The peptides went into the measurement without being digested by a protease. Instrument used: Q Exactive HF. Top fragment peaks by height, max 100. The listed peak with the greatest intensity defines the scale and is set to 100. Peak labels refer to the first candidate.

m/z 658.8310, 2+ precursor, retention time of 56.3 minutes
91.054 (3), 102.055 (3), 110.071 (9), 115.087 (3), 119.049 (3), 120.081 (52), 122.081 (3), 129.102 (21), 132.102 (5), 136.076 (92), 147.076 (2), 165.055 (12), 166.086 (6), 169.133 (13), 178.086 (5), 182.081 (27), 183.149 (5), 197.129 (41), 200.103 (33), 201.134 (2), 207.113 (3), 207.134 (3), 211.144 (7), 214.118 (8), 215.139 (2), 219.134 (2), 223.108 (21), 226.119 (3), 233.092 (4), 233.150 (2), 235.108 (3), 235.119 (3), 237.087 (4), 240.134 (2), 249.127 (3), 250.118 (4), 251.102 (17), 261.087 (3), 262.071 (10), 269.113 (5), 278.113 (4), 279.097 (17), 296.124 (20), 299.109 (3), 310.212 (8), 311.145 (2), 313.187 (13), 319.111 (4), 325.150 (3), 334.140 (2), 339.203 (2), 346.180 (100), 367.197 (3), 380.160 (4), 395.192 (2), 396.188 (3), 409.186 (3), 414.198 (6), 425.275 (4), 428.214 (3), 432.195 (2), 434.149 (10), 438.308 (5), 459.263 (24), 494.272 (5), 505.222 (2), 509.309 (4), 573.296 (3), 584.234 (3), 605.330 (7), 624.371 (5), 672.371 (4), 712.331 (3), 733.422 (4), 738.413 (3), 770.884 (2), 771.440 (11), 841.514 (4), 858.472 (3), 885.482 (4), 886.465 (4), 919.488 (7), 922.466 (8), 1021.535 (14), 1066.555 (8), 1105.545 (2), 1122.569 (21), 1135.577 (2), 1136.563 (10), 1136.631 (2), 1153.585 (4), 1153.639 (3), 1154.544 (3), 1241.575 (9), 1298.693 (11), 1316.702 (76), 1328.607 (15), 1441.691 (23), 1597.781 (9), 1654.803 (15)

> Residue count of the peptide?
11 residues in total.

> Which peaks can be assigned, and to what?
136.076 -> imm. Y, 120.081 -> imm. F, 182.081 -> y1, 223.108 -> a2, 296.124 -> y2, 251.102 -> b2, 279.097 -> y2-NH3, 1021.535 -> b9, 1136.563 -> y10-NH3, 310.212 -> PIV internal, 922.466 -> b8, 1066.555 -> y9, 605.330 -> y5, 919.488 -> y8, 438.308 -> KPIV internal, 1153.585 -> y10, 233.092 -> b2-H2O, 733.422 -> y6, 278.113 -> y2-H2O, 380.160 -> b3-H2O, 584.234 -> b5, 102.055 -> imm. E, 712.331 -> b6, 396.188 -> b7-H2O++, 1135.577 -> b10, 395.192 -> y3, 334.140 -> FGE internal

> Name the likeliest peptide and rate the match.
  YSFGEKPIVNY (prob. 0.99)

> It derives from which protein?
Centrosome-associated protein ALMS1 (ALMS1, Q8TCU4, Homo sapiens), residues 1571 to 1581.

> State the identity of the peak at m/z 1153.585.
The peak at m/z 1153.585 is assigned to y10, which represents the last 10 residues (SFGEKPIVNY), charge 1+.